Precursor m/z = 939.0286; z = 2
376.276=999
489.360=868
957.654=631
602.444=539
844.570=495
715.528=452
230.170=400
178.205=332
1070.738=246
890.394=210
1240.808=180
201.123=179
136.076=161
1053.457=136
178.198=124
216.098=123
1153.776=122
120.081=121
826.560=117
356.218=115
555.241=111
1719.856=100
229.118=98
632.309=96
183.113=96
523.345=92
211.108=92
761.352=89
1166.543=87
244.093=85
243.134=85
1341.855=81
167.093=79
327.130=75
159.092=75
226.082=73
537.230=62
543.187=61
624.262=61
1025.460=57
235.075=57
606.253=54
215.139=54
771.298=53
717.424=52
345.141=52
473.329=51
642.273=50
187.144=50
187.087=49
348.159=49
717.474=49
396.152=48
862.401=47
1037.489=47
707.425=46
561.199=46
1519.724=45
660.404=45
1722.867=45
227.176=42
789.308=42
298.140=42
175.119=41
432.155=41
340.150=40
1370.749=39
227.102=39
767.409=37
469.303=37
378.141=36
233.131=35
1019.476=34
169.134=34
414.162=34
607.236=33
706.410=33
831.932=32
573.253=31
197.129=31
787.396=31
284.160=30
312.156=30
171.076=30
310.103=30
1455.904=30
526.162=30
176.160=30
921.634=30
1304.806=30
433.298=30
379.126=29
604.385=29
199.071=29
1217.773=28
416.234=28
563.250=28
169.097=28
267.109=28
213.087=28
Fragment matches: y1 +K[TMT6plex] = 376.276; y2 +I = 489.360; y3 +I = 602.444; y4 +L = 715.528; y5 +E = 844.570; y6 +L = 957.654; y7 +I = 1070.738; y8 +M[Oxidation] = 1217.773; y9 +S = 1304.806; b2 +EV = 229.118; b5 +ENT = 573.253; y5-H2O = 826.560; y8-CH4SO = 1153.776; y9-CH4SO = 1240.808; y10-CH4SO = 1341.855; y11-CH4SO = 1455.904; b2-H2O = 211.108; b3-H2O = 340.150; b5-H2O = 555.241; b6-H2O = 642.273; b7-H2O = 789.308; a2 = 201.123; internal LE-CO = 215.139; internal NT = 216.098; internal EN-H2O = 226.082; internal IL = 227.176; internal SM[Oxidation] = 235.075; internal LE = 243.134; internal EN = 244.093; internal ENT-H2O = 327.130; internal ENT = 345.141; internal SM[Oxidation]I = 348.159; internal ILE = 356.218; internal ILEL = 469.303; intact tag = 230.170
Sequence: EVENTSM[Oxidation]ILELIIK[TMT6plex], 0.99
Formula: C80[13C]4H146N17[15N]O27S | Monoisotopic mass: 1876.0430 Da | Precursor error: -0.2 ppm | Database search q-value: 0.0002 | From protein: GTPase IMAP family member 4 (Gimap4, Q99JY3) | Protein's organism: Mus musculus | Precursor neutral mass: 1876.043 Da | Residues the ladder does not order: E1-V2, E3-T5

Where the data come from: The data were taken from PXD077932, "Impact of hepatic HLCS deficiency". The sample was sourced from Mus musculus. Liver lysed in 8 M urea/TEAB, digested with LysC and trypsin, TMT 10-plex labelled, basic pH reverse-phase fractionation into 24 fractions, each run 2 h on Easy nLC 1200 with Orbitrap Fusion Lumos, HCD MS2. The sample: run type: fraction series; material: liver; genotype: Hlcs floxed; time: 24 h fasted; tmt mix: eGFP-injected control and iCre-injected Hlcs liver knockout; fraction: 1. Protease: trypsin. Acquisition details: instrument Orbitrap Fusion Lumos, fragmentation HCD.